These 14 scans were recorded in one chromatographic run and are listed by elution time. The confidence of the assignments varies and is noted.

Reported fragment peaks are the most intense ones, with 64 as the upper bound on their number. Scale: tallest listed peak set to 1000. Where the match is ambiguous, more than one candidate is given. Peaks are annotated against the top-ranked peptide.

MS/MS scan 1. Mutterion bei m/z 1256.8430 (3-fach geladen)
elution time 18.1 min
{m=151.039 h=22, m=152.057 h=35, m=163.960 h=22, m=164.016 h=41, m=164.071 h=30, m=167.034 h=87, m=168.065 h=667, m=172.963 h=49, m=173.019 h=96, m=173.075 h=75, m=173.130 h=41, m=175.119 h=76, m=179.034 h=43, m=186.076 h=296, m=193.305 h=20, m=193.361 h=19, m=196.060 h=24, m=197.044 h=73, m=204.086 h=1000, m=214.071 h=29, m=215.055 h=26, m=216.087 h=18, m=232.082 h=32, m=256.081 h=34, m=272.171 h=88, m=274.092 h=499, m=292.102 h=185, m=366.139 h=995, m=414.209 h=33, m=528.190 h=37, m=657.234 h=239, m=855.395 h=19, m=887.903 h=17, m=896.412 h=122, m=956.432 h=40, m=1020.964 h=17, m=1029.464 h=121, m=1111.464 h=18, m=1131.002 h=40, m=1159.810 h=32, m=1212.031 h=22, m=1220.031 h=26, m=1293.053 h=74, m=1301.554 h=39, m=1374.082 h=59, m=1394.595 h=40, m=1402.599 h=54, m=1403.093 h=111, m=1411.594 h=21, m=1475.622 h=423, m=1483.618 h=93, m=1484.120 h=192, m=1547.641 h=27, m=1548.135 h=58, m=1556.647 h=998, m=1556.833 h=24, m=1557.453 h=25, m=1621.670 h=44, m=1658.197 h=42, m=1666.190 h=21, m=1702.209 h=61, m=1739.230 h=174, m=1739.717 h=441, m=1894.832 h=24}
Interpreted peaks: no ion series assigned
Call: no peptide assigned

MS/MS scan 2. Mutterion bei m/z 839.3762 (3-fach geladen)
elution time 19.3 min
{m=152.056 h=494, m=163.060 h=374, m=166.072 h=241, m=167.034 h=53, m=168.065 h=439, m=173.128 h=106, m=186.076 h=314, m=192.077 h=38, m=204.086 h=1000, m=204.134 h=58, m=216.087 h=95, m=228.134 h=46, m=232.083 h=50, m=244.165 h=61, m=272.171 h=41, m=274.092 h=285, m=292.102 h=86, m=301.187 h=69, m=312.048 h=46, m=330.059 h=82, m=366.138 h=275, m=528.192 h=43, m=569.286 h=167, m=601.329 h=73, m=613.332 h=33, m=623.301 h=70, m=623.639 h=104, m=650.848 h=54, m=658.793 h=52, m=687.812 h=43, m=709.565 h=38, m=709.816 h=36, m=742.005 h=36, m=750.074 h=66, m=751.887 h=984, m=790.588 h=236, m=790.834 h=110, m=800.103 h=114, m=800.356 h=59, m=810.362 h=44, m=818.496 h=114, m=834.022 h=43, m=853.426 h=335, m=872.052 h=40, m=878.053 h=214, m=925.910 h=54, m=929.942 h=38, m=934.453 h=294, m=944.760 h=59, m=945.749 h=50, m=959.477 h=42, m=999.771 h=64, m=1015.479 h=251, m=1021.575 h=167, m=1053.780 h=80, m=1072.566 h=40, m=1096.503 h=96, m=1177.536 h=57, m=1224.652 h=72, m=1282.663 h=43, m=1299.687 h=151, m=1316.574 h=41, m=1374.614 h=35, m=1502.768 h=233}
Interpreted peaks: ox HexNAc 204.086 | Y1++ 751.887 | ox HexNAc-2H2O 168.065 | ox HexNAc-H2O 186.076 | Y3++ 934.453 | ox HexHexNAc 366.138 | Y4++ 1015.479 | Y1 1502.768 | Y2+++ 569.286 | Y0 1299.687 | Y3+++ iso1 623.639 | Y5++ 1096.503 | y6 601.329 | Y3+++ 623.301 | y2 204.134 | b2 228.134 | ox Hex2HexNAc 528.192 | y9 959.477 | y10 1072.566
Call: LNITQEGPKDGK, glycosylated (about 1216 Da of glycan, composition uncertain)
Confidence: 90%

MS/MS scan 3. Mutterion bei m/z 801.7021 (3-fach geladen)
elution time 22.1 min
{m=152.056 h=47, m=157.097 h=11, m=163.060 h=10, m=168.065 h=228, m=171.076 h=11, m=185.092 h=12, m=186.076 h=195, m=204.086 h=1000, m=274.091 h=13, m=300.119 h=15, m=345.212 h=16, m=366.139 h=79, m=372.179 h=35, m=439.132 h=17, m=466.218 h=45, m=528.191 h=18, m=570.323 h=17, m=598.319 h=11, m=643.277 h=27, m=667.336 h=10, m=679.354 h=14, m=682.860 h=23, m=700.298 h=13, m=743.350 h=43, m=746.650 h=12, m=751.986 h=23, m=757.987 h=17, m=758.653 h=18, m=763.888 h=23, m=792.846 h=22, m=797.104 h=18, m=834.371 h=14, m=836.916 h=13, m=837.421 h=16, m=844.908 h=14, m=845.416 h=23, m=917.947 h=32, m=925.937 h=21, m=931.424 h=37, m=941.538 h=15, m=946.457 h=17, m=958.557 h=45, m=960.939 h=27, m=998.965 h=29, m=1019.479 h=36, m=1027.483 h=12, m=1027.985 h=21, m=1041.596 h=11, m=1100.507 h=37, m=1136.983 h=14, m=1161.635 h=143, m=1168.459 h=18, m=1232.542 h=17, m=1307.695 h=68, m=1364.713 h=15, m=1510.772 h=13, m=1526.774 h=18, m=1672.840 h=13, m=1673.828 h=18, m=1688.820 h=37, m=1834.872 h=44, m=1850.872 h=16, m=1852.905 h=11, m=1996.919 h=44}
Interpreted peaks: no ion series assigned
Call: no reliable match

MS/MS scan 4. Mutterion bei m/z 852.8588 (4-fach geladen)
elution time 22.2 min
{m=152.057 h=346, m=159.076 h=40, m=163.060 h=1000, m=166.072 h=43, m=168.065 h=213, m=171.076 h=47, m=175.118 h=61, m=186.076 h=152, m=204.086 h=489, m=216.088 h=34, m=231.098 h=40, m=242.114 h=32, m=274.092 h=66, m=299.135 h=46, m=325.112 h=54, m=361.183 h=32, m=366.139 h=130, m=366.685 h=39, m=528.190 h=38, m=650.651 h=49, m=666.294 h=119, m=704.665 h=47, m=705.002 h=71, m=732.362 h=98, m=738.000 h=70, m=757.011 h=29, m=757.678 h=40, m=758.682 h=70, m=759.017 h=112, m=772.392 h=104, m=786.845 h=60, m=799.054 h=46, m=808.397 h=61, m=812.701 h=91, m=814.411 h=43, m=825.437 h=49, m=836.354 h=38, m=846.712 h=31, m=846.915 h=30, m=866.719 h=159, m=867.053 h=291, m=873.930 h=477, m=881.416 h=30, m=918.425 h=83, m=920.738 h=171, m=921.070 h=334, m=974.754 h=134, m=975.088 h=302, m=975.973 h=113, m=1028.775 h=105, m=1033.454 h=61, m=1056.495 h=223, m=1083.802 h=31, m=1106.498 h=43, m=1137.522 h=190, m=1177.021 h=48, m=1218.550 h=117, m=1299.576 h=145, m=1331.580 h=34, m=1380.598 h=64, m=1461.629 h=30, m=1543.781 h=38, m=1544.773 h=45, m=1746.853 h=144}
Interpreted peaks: no ion series assigned
Call: no peptide assigned

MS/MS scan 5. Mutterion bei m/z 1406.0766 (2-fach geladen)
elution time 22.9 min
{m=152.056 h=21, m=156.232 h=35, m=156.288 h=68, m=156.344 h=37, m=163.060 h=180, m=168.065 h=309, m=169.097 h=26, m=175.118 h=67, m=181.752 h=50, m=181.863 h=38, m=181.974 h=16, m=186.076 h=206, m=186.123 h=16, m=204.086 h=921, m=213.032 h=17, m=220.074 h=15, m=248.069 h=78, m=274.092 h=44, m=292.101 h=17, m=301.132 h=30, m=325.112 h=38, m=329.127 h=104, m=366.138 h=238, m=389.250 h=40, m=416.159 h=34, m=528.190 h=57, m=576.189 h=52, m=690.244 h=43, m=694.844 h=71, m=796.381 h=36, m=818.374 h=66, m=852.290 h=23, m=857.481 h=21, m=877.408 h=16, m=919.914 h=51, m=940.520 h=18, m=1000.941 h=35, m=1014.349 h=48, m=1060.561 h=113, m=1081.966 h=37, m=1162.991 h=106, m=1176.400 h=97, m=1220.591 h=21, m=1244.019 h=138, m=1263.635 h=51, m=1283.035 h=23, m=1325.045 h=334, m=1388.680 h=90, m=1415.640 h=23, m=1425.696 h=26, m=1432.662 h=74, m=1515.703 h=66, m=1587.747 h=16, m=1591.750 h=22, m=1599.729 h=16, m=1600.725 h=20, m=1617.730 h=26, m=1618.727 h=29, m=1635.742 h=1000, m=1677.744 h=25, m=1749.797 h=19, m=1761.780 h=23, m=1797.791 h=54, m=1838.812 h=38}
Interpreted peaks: Y1 1635.742 | ox HexNAc 204.086 | ox HexNAc-2H2O 168.065 | ox HexHexNAc 366.138 | ox HexNAc-H2O 186.076 | Y5++ 1162.991 | internal C[Carbamidomethyl]PA 329.127 | b2 248.069 | Y0 1432.662 | y1 175.118 | Y1++ 818.374 | ox Hex2HexNAc 528.190 | b5 576.189 | Y2++ 919.914 | y3 389.250 | Y2 1838.812 | Y4++ 1081.966 | Y3++ 1000.941 | b4 416.159 | internal PA 169.097 | y8 857.481 | a2 220.074
Call: SC[Carbamidomethyl]PAC[Carbamidomethyl]PGSNITIR carrying about 1378 Da of N-glycan of unsettled composition
Confidence: 90%

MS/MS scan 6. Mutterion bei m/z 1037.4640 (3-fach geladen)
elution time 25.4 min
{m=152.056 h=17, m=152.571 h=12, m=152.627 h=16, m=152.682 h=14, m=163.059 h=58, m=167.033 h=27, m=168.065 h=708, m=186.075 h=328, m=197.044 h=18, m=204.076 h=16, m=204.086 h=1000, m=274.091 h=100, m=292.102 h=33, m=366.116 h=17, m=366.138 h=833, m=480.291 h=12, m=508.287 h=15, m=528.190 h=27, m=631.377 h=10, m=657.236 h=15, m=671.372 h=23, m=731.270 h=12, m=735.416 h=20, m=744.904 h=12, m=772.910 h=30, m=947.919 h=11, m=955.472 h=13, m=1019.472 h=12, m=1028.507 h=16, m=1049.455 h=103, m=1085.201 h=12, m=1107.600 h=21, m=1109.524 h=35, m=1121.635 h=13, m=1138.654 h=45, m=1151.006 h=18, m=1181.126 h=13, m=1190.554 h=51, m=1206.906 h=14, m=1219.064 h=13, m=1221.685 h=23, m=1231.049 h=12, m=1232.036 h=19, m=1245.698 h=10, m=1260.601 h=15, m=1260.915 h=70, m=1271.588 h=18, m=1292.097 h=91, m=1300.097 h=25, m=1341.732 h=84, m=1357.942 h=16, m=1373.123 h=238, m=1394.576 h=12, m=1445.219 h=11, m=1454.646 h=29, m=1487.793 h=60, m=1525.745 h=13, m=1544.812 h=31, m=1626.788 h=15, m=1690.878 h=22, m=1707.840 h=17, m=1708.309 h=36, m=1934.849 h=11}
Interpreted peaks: ox HexNAc 204.086 | ox HexHexNAc 366.138 | ox HexNAc-2H2O 168.065 | ox HexNAc-H2O 186.075 | Y1 1341.732 | Y1+Fuc 1487.793 | Y0 1138.654 | Y2 1544.812 | Y2++ 772.910 | ox Hex2HexNAc 528.190 | Y1++ 671.372 | Y2+Fuc 1690.878 | b7 735.416 | b5 508.287 | a5 480.291 | y6 631.377
Call: GVTHLNISGLK, glycosylated (about 1972 Da of glycan, composition uncertain)
Confidence: 90%

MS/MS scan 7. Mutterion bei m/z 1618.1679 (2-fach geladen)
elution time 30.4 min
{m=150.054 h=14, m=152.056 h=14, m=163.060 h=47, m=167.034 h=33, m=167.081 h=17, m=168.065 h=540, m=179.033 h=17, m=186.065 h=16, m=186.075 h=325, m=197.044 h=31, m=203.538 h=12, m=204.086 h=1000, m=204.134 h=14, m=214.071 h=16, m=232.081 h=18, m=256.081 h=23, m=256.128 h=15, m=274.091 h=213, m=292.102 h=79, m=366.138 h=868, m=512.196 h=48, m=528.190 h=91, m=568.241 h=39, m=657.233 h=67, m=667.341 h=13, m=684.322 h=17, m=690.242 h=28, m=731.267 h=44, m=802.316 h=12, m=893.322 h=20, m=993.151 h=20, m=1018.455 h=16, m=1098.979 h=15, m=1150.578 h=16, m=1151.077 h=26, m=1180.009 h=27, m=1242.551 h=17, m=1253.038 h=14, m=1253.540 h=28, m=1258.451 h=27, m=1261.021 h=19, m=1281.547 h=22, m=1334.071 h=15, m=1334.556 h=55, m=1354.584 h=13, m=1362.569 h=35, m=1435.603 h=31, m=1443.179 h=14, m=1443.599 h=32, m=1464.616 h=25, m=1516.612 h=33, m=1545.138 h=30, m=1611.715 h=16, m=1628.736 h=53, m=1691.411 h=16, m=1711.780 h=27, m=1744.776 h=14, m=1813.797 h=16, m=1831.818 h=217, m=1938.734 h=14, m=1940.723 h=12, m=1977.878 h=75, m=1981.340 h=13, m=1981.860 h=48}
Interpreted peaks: no ion series assigned
Call: none found

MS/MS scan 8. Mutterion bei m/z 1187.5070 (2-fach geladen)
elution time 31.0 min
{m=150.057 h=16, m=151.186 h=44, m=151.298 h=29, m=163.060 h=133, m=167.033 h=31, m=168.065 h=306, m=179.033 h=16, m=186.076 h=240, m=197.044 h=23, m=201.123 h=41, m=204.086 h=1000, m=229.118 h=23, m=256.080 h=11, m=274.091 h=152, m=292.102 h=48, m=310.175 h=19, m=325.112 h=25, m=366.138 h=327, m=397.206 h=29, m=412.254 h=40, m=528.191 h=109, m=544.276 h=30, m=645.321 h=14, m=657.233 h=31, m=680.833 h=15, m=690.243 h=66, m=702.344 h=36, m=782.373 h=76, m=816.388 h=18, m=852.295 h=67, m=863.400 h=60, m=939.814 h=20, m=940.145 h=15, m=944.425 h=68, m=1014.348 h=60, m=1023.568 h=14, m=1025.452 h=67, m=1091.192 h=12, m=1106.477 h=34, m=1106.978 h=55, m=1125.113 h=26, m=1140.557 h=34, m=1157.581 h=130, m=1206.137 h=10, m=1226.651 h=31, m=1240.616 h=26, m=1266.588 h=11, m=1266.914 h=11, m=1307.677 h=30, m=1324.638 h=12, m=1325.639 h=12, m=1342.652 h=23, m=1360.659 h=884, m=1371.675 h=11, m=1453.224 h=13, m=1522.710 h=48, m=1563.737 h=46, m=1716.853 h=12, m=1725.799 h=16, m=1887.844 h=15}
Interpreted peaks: ox HexNAc 204.086 | Y1 1360.659 | ox HexHexNAc 366.138 | ox HexNAc-2H2O 168.065 | ox HexNAc-H2O 186.076 | Y0 1157.581 | ox Hex2HexNAc 528.191 | Y2++ 782.373 | Y4++ 944.425 | Y5++ 1025.452 | Y3++ 863.400 | Y2 1563.737 | a2 201.123 | y6 702.344 | y4 544.276 | y3 397.206 | b2 229.118 | y2 310.175 | y7 816.388 | Y3 1725.799 | Y1++ 680.833 | Y4 1887.844 | y5 645.321
Call: DILNGTFSYK plus an N-glycan near 1216 Da; its composition is open
Confidence: 90%

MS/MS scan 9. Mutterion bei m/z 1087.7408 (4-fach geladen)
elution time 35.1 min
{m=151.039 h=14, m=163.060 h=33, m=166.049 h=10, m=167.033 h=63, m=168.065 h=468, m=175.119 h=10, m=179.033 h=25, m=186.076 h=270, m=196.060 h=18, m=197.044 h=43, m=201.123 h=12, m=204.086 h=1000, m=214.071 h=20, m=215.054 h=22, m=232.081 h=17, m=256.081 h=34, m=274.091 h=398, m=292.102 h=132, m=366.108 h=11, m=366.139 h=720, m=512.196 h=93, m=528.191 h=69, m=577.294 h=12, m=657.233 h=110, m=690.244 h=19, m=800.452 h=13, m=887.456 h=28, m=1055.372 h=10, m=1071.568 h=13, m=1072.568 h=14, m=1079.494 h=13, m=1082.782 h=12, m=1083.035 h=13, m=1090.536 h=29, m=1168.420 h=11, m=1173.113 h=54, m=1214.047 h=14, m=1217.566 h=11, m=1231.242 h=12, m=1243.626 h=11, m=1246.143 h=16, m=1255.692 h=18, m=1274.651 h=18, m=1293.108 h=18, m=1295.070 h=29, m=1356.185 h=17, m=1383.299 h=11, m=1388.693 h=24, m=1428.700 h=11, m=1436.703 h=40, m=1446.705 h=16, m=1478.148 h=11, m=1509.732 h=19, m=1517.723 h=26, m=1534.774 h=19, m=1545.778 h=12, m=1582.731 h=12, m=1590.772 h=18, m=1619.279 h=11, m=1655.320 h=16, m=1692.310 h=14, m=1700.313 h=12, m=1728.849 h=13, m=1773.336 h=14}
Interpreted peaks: ox HexNAc 204.086 | ox HexHexNAc 366.139 | ox HexNAc-2H2O 168.065 | ox NeuAc-H2O 274.091 | ox HexNAc-H2O 186.076 | ox NeuAc 292.102 | ox HexHexNAcNeuAc 657.233 | ox HexHexNAcFuc 512.196 | ox Hex2HexNAc 528.191 | Y1++ 1173.113 | Y4++ 1436.703 | y9 887.456 | Y5++ 1517.723 | b13 1255.692 | Y2++ 1274.651 | Y1+Fuc++ 1246.143 | b11 iso1 1072.568 | b8 800.452 | b11 1071.568 | b2 201.123 | y6 577.294 | y13 1243.626
Call: SLTQGSLIVGDLAPVNGTSQGK, glycosylated (about 2206 Da of glycan, composition uncertain)
Confidence: 90%

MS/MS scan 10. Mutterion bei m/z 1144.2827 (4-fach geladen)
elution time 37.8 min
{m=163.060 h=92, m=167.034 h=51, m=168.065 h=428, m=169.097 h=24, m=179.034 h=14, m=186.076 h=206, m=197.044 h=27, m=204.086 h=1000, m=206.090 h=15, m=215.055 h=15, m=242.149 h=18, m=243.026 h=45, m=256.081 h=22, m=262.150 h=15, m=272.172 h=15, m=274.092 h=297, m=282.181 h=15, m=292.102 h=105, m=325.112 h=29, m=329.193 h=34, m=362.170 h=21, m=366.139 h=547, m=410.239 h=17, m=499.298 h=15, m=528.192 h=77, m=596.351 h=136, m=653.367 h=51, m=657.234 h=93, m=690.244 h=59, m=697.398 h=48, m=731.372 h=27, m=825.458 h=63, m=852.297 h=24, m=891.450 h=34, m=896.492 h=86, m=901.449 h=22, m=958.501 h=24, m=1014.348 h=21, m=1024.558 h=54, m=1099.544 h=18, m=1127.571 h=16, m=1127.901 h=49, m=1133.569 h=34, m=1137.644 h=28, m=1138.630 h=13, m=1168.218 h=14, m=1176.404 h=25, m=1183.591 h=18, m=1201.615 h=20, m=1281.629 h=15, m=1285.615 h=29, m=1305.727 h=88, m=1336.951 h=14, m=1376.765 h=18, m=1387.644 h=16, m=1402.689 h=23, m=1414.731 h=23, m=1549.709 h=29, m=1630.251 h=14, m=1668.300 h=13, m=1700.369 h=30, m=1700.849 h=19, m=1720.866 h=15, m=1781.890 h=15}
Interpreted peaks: no ion series assigned
Call: none found

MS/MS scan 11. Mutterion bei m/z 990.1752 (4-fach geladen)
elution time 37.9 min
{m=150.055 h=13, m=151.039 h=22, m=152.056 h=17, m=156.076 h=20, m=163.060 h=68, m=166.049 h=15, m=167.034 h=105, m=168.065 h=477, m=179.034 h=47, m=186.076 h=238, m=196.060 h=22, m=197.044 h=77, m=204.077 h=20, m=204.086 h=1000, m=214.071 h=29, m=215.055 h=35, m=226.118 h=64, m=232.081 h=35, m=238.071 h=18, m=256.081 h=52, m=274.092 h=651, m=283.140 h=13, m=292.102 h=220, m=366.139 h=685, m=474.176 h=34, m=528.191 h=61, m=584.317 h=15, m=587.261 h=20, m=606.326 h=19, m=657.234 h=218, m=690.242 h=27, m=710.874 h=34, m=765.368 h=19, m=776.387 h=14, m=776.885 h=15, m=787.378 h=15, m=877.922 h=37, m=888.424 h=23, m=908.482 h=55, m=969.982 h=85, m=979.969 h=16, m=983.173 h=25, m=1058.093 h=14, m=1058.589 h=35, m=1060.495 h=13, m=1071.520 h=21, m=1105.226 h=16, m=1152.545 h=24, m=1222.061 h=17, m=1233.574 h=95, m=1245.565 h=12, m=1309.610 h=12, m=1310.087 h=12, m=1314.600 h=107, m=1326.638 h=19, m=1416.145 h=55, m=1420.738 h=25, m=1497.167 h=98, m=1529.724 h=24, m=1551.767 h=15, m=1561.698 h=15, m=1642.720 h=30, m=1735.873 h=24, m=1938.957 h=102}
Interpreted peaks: ox HexNAc 204.086 | ox HexHexNAc 366.139 | ox NeuAc-H2O 274.092 | ox HexNAc-2H2O 168.065 | ox HexNAc-H2O 186.076 | ox NeuAc 292.102 | ox HexHexNAcNeuAc 657.234 | Y5++ 1314.600 | Y1 1938.957 | Y4++ 1233.574 | Y1++ 969.982 | internal PQ 226.118 | ox Hex2HexNAc 528.191 | y4 474.176 | Y0 1735.873 | Y3++ 1152.545 | y8 888.424 | Y2++ 1071.520 | y5 587.261 | y1 156.076 | y12 1326.638 | y7 787.378 | y14++ iso1 776.885 | y14 1551.767 | y14++ 776.387 | y12-NH3 1309.610
Call: ALPQPQNVTSLLGC[Carbamidomethyl]TH, glycosylated (about 2222 Da of glycan, composition uncertain)
Confidence: 90%

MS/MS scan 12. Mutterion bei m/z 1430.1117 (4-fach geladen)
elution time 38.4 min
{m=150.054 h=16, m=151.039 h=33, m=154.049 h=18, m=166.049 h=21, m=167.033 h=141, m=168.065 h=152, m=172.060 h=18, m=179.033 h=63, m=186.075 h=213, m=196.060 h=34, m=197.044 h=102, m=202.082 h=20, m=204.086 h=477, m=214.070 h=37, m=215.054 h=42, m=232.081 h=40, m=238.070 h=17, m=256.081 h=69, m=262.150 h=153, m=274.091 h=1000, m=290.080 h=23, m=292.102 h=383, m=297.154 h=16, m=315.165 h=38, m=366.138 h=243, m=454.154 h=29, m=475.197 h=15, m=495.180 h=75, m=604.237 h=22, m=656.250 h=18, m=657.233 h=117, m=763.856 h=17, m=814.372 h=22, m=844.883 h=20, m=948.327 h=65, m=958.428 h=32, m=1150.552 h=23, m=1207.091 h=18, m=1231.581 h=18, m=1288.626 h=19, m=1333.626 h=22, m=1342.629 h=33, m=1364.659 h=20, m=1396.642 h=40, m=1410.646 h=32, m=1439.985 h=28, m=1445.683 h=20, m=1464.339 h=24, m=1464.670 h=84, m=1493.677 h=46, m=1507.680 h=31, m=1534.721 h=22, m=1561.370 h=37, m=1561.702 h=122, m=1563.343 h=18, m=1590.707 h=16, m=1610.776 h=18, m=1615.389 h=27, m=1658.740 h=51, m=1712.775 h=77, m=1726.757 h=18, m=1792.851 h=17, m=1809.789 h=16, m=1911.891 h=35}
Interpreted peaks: no ion series assigned
Call: none found

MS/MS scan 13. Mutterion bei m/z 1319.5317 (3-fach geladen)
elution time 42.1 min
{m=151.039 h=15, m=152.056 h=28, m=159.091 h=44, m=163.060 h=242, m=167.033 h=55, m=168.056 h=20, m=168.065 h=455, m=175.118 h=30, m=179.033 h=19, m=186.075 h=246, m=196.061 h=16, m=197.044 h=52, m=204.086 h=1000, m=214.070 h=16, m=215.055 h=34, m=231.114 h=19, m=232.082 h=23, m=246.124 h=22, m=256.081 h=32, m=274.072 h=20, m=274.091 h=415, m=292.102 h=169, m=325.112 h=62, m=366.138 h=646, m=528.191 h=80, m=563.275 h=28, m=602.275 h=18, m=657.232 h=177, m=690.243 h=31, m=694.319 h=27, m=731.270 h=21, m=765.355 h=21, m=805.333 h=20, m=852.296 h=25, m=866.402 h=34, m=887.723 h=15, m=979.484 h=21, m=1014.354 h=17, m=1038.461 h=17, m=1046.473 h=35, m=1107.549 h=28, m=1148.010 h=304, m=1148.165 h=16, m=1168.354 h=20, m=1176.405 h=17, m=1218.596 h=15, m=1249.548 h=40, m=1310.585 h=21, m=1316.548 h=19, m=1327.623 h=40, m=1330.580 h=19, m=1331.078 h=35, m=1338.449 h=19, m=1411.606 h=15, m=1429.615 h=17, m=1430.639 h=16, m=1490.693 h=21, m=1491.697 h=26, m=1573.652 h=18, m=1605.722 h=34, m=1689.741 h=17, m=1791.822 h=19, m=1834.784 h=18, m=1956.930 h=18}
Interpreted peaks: ox HexNAc 204.086 | ox HexHexNAc 366.138 | ox HexNAc-2H2O 168.065 | Y1++ 1148.010 | ox HexNAc-H2O 186.075 | ox Hex2HexNAc 528.191 | immonium W 159.091 | Y2++ 1249.548 | Y0++ 1046.473 | Y3++ iso1 1331.078 | y1 175.118 | y4++ 246.124 | b6 805.333 | b2 231.114 | b10 1316.548 | Y3++ 1330.580 | b11 1429.615 | b11-H2O 1411.606
Call: VMSWWDYGYQITAMANR plus an N-glycan near 1865 Da; its composition is open
Confidence: 90%

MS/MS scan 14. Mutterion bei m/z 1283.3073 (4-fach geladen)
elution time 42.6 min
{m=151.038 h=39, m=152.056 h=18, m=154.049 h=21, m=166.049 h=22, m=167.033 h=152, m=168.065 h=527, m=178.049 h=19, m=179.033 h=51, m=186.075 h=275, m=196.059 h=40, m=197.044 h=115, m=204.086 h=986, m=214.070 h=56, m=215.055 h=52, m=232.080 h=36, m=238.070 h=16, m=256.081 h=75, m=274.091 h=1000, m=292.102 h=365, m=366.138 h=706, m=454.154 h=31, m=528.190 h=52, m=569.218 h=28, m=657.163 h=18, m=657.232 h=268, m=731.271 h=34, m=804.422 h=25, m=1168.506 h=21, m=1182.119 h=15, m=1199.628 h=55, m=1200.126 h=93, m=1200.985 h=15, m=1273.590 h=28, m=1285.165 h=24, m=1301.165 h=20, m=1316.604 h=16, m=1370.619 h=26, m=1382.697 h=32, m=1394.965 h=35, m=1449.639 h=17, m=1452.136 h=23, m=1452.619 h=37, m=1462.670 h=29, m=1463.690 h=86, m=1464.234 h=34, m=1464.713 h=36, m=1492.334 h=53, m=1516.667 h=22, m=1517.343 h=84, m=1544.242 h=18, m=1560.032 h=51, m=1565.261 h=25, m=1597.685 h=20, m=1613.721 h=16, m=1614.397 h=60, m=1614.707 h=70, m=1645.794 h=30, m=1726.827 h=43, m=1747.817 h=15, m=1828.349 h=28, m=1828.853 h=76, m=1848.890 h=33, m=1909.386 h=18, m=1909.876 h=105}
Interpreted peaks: no ion series assigned
Call: unassigned

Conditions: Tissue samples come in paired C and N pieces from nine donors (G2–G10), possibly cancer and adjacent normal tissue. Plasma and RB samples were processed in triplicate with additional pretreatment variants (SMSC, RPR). The digesting enzyme was trypsin. Ions fragmented via HCD.